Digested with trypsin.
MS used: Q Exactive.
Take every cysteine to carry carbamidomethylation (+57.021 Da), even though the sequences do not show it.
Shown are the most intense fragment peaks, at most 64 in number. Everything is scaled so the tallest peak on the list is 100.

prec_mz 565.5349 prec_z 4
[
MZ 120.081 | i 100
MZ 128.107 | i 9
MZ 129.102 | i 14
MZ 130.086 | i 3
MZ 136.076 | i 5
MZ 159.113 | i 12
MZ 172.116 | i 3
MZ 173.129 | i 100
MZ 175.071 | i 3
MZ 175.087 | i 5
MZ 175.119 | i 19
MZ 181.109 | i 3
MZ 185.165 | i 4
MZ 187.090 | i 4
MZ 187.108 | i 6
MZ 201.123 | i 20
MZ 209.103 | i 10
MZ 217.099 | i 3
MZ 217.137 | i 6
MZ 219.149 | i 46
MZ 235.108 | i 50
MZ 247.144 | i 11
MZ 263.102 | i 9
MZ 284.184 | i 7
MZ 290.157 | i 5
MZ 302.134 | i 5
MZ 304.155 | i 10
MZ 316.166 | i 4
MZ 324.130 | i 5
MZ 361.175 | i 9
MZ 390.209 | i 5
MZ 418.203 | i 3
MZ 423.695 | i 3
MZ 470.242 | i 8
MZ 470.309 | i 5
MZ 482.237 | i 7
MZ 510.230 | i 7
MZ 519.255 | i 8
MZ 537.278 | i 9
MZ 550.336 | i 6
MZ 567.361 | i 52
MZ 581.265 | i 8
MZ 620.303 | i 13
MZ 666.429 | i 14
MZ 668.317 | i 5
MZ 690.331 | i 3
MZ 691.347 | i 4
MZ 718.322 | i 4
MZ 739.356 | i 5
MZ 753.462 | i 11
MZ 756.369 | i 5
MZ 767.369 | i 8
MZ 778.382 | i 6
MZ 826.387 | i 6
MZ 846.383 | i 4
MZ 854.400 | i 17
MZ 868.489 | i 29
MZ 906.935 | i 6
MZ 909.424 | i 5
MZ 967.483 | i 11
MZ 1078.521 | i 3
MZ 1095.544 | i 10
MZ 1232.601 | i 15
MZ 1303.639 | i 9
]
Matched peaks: 175.119 y1 +R; 418.203 y3 +NE; 519.255 y4 +T; 620.303 y5 +T; 767.369 y6 +F; 854.400 y7 +S; 967.483 y8 +L; 1095.544 y9 +Q; 1232.601 y10 +H; 1303.639 y11 +A; 756.369 y13++ +AH; 906.935 y16++ +SVD; 201.123 b2 +TV; 1078.521 y9-NH3; 173.129 a2; 159.113 internal-VS-CO; 181.109 internal-AH-CO; 187.108 internal-VS; 209.103 internal-AH; 217.099 internal-SF-H2O; 219.149 internal-VF-CO; 235.108 internal-SF; 247.144 internal-VF; 302.134 internal-SVD; 324.130 internal-DAH; 120.081 imm. F
Possible identities:
  TVFVSVDAHAHQLSFTTNER - 0.99
Modified residues: none
Theoretical neutral mass: 2258.1080 Da
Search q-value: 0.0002
Precursor neutral mass: 2258.110 Da